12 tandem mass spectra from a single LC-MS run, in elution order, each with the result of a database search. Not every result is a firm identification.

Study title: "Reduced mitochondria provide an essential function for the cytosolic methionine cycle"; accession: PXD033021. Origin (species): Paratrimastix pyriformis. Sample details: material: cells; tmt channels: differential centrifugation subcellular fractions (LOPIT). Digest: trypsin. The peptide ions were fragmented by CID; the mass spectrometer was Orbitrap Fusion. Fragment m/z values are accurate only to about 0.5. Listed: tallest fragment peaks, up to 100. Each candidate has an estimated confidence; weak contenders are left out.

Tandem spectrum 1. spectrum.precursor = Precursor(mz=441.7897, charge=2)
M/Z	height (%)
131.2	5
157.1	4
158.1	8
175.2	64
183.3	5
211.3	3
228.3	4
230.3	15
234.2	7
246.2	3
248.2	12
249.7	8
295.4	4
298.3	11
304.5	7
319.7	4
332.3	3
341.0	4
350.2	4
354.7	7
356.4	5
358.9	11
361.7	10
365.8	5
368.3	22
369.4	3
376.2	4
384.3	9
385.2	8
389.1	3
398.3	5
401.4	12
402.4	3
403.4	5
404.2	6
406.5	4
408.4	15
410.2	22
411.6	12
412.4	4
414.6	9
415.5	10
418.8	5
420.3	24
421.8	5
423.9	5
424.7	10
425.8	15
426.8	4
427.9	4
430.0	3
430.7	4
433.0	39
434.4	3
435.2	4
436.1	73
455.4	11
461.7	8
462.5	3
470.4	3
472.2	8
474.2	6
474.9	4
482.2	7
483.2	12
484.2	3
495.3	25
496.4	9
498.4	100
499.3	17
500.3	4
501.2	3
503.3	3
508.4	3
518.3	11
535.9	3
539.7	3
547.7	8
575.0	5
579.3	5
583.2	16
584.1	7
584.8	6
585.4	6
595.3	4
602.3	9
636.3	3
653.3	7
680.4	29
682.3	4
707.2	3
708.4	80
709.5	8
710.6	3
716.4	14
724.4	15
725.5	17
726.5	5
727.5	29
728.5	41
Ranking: none found

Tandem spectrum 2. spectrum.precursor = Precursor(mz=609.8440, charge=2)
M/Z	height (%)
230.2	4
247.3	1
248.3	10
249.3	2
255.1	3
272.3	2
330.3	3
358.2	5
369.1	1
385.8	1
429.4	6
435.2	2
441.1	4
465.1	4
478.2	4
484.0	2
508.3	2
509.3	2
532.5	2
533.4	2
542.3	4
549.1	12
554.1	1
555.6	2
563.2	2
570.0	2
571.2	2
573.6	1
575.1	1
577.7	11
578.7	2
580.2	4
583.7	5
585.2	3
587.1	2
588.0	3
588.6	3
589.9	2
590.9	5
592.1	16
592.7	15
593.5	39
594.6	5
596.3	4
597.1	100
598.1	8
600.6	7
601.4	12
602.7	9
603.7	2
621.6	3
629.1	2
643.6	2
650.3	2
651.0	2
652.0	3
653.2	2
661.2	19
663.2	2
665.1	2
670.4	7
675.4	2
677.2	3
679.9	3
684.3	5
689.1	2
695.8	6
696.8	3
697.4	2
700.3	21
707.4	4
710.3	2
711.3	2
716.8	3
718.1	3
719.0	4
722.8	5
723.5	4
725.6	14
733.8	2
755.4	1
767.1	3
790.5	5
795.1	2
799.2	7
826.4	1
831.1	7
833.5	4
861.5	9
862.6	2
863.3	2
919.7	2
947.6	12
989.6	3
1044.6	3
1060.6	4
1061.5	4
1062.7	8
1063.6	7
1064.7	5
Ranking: {"[+229.1629]-QALQYNPR": 0.90}
Precursor mass error: +1.2 ppm; Taxon: Paratrimastix pyriformis; Order not shown by the fragments: none
Peaks accounted for: 255.1 -> y2-NH3; 272.3 -> y2; 330.3 -> a1; 358.2 -> b1; 429.4 -> b2; 542.3 -> b3; 670.4 -> b4; 790.5 -> y6; 833.5 -> b5; 861.5 -> y7; 862.6 -> y7 iso1; 947.6 -> b6; 1044.6 -> b7

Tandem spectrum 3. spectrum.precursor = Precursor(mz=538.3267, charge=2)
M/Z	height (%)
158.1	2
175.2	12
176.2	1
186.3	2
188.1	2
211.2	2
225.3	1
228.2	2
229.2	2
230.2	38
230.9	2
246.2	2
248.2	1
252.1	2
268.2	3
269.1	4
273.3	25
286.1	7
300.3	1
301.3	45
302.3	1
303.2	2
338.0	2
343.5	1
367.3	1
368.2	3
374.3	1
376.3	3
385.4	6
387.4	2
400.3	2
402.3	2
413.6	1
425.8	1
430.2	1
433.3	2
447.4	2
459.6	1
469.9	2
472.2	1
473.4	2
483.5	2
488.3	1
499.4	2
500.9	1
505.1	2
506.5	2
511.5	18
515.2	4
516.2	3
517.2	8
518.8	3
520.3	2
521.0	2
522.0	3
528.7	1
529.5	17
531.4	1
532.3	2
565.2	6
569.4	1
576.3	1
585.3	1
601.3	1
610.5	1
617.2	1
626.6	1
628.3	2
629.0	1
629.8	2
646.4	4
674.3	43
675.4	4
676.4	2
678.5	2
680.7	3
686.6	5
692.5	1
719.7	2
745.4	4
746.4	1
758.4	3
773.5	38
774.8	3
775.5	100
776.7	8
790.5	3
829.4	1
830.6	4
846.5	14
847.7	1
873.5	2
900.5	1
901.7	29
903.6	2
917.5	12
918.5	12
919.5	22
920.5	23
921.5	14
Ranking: {"[+229.1629]-APLYVQR": 0.95}
Precursor mass error: -0.0 ppm; Taxon: Paratrimastix pyriformis; Order not shown by the fragments: P2-L3
Peaks accounted for: 175.2 -> y1; 273.3 -> a1; 286.1 -> y2-NH3; 301.3 -> b1; 303.2 -> y2; 385.4 -> y3-NH3; 402.3 -> y3; 483.5 -> a3; 511.5 -> b3; 529.5 -> p-H2O²⁺; 565.2 -> y4; 674.3 -> b4; 675.4 -> b4 iso1; 758.4 -> y6-NH3; 773.5 -> b5; 775.5 -> y6; 901.7 -> b6

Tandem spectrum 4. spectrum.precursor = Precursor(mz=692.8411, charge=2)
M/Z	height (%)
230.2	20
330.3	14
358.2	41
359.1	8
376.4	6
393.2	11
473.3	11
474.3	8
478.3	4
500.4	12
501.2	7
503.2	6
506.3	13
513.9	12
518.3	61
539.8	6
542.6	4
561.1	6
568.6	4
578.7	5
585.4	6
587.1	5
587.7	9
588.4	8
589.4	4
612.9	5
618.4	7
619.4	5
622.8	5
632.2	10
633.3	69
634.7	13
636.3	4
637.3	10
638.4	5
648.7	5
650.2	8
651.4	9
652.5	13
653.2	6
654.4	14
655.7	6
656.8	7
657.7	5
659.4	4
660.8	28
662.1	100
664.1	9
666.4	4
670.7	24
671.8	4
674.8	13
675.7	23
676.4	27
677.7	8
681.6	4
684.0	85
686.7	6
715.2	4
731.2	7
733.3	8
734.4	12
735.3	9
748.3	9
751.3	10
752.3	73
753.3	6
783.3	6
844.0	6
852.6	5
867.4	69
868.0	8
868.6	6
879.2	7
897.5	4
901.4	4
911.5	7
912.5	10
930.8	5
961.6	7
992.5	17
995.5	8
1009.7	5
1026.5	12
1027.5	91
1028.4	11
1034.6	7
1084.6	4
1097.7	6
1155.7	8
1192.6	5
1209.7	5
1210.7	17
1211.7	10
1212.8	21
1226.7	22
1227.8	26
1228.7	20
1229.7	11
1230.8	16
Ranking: {"[+229.1629]-YLMDDQTNR": 0.98}
Precursor mass error: +1.5 ppm; Taxon: Paratrimastix pyriformis; Order not shown by the fragments: T7-N8
Peaks accounted for: 393.2 -> b1; 478.3 -> a2; 506.3 -> b2; 518.3 -> y4; 633.3 -> y5; 637.3 -> b3; 638.4 -> b3 iso1; 684.0 -> p-H2O²⁺; 731.2 -> y6-NH3; 734.4 -> b4-H2O; 748.3 -> y6; 752.3 -> b4; 753.3 -> b4 iso1; 867.4 -> b5; 992.5 -> y8; 995.5 -> b6; 1192.6 -> b8-H2O; 1210.7 -> b8; 1211.7 -> b8 iso1

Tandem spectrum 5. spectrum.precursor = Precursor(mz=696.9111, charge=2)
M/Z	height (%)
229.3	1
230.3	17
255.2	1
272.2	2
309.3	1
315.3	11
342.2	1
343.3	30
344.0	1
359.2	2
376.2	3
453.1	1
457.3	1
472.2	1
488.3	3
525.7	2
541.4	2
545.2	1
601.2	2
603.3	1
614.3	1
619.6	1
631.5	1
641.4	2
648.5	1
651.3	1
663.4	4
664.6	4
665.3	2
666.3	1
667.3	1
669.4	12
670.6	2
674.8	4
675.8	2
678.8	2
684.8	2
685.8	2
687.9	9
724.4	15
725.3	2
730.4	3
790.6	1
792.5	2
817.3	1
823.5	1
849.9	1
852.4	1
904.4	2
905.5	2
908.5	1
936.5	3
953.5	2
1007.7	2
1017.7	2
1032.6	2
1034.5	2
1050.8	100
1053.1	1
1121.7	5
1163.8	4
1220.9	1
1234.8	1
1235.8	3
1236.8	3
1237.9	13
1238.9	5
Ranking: {"[+229.1629]-LPTQPGIANPR": 0.98}
Precursor mass error: -0.8 ppm; Taxon: Paratrimastix pyriformis; Order not shown by the fragments: T3-Q4, P5-A8, P10-R11
Peaks accounted for: 315.3 -> a1; 343.3 -> b1; 641.4 -> a4; 669.4 -> b4; 670.6 -> b4 iso1; 687.9 -> p-H2O²⁺; 724.4 -> y7; 725.3 -> y7 iso1; 953.5 -> y9; 1007.7 -> b8; 1050.8 -> y10; 1121.7 -> b9

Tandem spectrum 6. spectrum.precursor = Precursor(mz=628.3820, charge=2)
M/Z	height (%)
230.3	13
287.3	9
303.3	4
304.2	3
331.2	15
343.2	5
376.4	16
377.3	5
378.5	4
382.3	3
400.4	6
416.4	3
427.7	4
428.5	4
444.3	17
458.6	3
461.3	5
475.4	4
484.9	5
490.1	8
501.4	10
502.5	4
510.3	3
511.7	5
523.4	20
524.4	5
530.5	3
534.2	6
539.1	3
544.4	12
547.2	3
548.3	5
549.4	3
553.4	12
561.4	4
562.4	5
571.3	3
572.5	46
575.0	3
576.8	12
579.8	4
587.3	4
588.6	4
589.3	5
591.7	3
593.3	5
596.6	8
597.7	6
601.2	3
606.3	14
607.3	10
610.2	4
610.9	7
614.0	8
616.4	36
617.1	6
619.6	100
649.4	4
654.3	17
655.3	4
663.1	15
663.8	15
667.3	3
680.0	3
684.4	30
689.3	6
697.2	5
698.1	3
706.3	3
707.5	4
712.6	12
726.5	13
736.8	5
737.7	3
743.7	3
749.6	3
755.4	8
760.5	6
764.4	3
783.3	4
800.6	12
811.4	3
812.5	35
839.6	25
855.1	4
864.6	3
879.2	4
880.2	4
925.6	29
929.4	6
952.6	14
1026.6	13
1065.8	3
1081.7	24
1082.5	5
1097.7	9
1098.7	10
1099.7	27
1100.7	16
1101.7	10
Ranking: {"[+229.1629]-TLGAPGIIER": 0.99}
Precursor mass error: -0.3 ppm; Taxon: Paratrimastix pyriformis; Order not shown by the fragments: none
Peaks accounted for: 287.3 -> y2-NH3; 303.3 -> a1; 304.2 -> y2; 331.2 -> b1; 416.4 -> a2; 444.3 -> b2; 501.4 -> b3; 502.5 -> b3 iso1; 544.4 -> a4; 572.5 -> b4; 587.3 -> y5; 619.6 -> p-H2O²⁺; 684.4 -> y6; 726.5 -> b6; 755.4 -> y7; 812.5 -> y8; 839.6 -> b7; 925.6 -> y9; 952.6 -> b8; 1081.7 -> b9

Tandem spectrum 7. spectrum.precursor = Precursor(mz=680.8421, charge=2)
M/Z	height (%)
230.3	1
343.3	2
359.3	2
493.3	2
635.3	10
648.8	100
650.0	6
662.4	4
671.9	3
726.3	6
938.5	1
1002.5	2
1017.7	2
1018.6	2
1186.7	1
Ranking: {"[+229.1629]-AM[+15.9949]YDFEALR": 0.90}
Precursor mass error: +0.1 ppm; Taxon: Paratrimastix pyriformis; Order not shown by the fragments: A1-D4, F5-E6, A7-L8
Peaks accounted for: 359.3 -> y3; 635.3 -> y5; 671.9 -> p-H2O²⁺; 726.3 -> b4; 1002.5 -> b6; 1186.7 -> b8

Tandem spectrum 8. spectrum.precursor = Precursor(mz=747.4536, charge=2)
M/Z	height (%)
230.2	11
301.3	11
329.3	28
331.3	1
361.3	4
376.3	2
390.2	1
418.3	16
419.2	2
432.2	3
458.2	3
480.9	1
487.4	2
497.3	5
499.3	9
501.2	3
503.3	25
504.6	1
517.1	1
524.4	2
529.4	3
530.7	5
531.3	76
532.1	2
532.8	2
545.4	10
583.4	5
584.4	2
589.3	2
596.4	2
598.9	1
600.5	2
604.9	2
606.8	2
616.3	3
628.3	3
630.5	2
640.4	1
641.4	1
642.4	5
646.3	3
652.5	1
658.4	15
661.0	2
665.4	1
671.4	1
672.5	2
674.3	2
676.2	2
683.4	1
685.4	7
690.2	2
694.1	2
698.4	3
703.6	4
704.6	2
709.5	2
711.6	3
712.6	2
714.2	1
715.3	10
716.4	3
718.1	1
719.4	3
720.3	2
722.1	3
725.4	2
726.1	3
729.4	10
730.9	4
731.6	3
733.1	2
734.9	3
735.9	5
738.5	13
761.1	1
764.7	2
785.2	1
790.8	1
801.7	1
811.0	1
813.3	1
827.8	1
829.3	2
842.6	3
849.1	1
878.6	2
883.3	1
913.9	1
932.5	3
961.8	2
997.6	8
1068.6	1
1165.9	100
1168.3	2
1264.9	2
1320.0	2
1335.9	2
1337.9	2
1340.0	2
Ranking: {"[+229.1629]-VPAPAGGVTIQVR": 0.75}
Peaks accounted for: 301.3 -> a1; 329.3 -> b1; 499.3 -> y10²⁺; 583.4 -> y12²⁺; 616.3 -> y5; 698.4 -> y6-NH3; 715.3 -> y6; 716.4 -> y6 iso1; 738.5 -> p-H2O²⁺; 878.6 -> b8; 997.6 -> y10; 1165.9 -> y12

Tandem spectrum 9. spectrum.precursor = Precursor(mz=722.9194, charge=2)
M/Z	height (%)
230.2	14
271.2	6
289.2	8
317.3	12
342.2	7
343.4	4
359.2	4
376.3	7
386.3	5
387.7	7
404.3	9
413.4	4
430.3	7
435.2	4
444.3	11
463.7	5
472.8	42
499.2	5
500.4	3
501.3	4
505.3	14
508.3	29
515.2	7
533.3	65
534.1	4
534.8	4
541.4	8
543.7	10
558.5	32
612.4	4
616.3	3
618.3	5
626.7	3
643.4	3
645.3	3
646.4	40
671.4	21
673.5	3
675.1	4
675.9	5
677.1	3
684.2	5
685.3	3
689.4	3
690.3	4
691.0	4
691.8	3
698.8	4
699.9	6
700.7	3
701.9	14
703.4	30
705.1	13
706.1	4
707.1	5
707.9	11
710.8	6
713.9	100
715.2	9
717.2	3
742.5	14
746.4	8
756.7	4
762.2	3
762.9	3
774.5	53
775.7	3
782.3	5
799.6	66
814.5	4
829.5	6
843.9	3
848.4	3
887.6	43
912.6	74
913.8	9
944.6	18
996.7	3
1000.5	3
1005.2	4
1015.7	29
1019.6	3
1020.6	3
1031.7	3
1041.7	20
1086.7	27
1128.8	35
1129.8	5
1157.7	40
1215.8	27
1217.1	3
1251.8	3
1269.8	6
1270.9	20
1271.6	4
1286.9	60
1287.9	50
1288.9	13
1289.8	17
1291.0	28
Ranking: {"[+229.1629]-SSELGALGAAALR": 0.99}
Precursor mass error: -0.4 ppm; Taxon: Paratrimastix pyriformis; Order not shown by the fragments: none
Peaks accounted for: 289.2 -> a1; 317.3 -> b1; 342.2 -> y3-NH3; 359.2 -> y3; 376.3 -> a2; 386.3 -> b2-H2O; 404.3 -> b2; 413.4 -> y4-NH3; 430.3 -> y4; 505.3 -> a3; 533.3 -> b3; 534.1 -> b3 iso1; 541.4 -> y6-NH3; 558.5 -> y6; 646.4 -> b4; 671.4 -> y7; 703.4 -> b5; 713.9 -> p-H2O²⁺; 742.5 -> y8; 774.5 -> b6; 799.6 -> y9; 887.6 -> b7; 912.6 -> y10; 913.8 -> y10 iso1; 944.6 -> b8; 1015.7 -> b9; 1041.7 -> y11; 1086.7 -> b10; 1128.8 -> y12; 1157.7 -> b11; 1270.9 -> b12

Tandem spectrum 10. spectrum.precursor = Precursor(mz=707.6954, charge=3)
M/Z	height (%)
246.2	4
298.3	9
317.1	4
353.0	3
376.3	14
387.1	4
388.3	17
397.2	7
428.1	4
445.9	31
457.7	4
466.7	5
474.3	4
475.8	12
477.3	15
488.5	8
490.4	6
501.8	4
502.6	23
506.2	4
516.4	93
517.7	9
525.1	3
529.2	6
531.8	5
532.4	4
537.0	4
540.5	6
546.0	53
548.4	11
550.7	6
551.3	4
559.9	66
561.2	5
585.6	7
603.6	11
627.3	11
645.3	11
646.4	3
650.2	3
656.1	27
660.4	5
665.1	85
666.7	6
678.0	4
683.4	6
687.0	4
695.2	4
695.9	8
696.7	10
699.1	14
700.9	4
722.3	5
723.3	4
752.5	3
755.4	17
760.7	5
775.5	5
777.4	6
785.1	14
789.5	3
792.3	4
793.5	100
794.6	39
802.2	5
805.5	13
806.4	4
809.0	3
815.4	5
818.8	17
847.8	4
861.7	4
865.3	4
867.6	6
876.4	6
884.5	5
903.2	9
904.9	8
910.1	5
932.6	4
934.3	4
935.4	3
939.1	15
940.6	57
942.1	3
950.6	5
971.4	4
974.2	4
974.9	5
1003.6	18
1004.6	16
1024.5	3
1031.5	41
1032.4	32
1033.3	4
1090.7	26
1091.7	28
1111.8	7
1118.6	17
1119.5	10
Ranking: {"[+229.1629]-LFMTAPLSPEC[+57.0215]GAEAAAR": 0.99}
Precursor mass error: +2.2 ppm; Taxon: Paratrimastix pyriformis; Order not shown by the fragments: L1-F2, M3-A5, P9-E10, G12-E14, A17-R18
Peaks accounted for: 246.2 -> y2; 388.3 -> y4; 445.9 -> b6²⁺; 490.4 -> b2; 502.6 -> b7²⁺; 516.4 -> y10²⁺; 546.0 -> b8²⁺; 559.9 -> y11²⁺; 627.3 -> y7-H2O; 645.3 -> y7; 646.4 -> y7 iso1; 656.1 -> y13-H2O²⁺; 665.1 -> y13²⁺; 775.5 -> b5-H2O; 793.5 -> b5; 794.6 -> b5 iso1; 805.5 -> y8; 806.4 -> y8 iso1; 903.2 -> b15²⁺; 1003.6 -> b7; 1031.5 -> y10; 1032.4 -> y10 iso1; 1090.7 -> b8; 1118.6 -> y11; 1119.5 -> y11 iso1

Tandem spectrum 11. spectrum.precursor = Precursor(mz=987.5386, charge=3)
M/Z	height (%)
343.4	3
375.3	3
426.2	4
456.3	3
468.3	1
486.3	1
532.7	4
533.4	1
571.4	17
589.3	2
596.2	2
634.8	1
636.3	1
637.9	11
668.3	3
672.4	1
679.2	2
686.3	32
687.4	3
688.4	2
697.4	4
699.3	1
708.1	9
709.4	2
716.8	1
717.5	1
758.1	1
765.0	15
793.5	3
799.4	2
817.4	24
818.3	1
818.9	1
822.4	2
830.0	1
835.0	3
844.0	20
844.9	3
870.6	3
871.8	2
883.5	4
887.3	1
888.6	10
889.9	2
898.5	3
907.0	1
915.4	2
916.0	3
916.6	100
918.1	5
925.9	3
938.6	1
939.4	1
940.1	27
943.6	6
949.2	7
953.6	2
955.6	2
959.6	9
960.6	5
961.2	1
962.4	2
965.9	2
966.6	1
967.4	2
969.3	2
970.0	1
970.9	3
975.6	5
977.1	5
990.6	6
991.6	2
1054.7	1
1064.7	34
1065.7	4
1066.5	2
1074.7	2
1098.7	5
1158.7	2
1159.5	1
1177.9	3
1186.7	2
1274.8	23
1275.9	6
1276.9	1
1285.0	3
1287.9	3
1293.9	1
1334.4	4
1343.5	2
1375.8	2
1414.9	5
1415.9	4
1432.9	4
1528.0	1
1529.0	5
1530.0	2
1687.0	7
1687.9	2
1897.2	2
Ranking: {"[+42.0106]-SIQDFK[+229.1629]PAEQLGTPIPSQYTLVTR": 0.98}
Precursor mass error: +2.8 ppm; Taxon: Paratrimastix pyriformis; Order not shown by the fragments: S1-K6, P7-E9, Q10-L11, P14-I15, P16-Y19, T20-L21, V22-R24
Peaks accounted for: 343.4 -> a3; 375.3 -> y3; 571.4 -> y5-H2O; 637.9 -> y11²⁺; 708.1 -> y13-H2O²⁺; 765.0 -> b11²⁺ or y14-NH3²⁺; 793.5 -> b12²⁺; 844.0 -> b13²⁺; 940.1 -> b15-H2O²⁺; 949.2 -> b15²⁺; 977.1 -> y18-H2O²⁺; 990.6 -> b6; 991.6 -> b6 iso1; 1064.7 -> y9; 1065.7 -> y9 iso1; 1186.7 -> b19²⁺; 1274.8 -> y11; 1275.9 -> y11 iso1; 1285.0 -> b21-H2O²⁺; 1287.9 -> b9; 1334.4 -> b22-H2O²⁺; 1375.8 -> y12; 1414.9 -> y13-H2O; 1432.9 -> y13; 1529.0 -> b11; 1530.0 -> b11 iso1; 1687.0 -> b13; 1687.9 -> b13 iso1

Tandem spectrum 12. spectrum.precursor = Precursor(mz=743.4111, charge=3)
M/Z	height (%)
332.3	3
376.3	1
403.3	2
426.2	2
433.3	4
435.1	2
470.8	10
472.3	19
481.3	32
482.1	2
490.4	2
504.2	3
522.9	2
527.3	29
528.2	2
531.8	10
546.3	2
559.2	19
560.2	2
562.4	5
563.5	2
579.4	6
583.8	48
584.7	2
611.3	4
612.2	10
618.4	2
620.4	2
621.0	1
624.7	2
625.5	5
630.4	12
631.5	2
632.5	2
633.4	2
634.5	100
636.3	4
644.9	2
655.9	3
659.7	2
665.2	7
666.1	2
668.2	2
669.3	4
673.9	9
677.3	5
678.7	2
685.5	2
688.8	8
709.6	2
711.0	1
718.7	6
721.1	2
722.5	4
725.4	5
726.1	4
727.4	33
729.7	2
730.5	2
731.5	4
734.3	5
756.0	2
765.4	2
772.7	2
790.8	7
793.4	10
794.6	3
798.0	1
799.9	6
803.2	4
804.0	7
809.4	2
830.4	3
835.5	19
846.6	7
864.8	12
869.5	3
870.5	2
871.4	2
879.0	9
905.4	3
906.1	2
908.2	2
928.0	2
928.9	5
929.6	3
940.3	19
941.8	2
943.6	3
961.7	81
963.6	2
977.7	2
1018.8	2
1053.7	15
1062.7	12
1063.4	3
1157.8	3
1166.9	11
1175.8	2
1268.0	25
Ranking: {"[+229.1629]-YLDTFALLTPAYASPTVR": 0.99}
Precursor mass error: +1.0 ppm; Taxon: Paratrimastix pyriformis; Order not shown by the fragments: Y1-T4, P15-R18
Peaks accounted for: 470.8 -> b6²⁺; 472.3 -> y4; 481.3 -> y9²⁺; 527.3 -> b7²⁺; 531.8 -> y10²⁺; 559.2 -> y5; 560.2 -> y5 iso1; 583.8 -> b8²⁺; 630.4 -> y6; 631.5 -> y6 iso1; 634.5 -> b9²⁺; 673.9 -> b10-H2O²⁺; 722.5 -> b4; 793.4 -> y7; 835.5 -> b13²⁺; 864.8 -> y8; 869.5 -> b5; 870.5 -> b5 iso1; 879.0 -> b14²⁺; 940.3 -> b6; 961.7 -> y9; 1053.7 -> b7; 1062.7 -> y10; 1166.9 -> b8; 1268.0 -> b9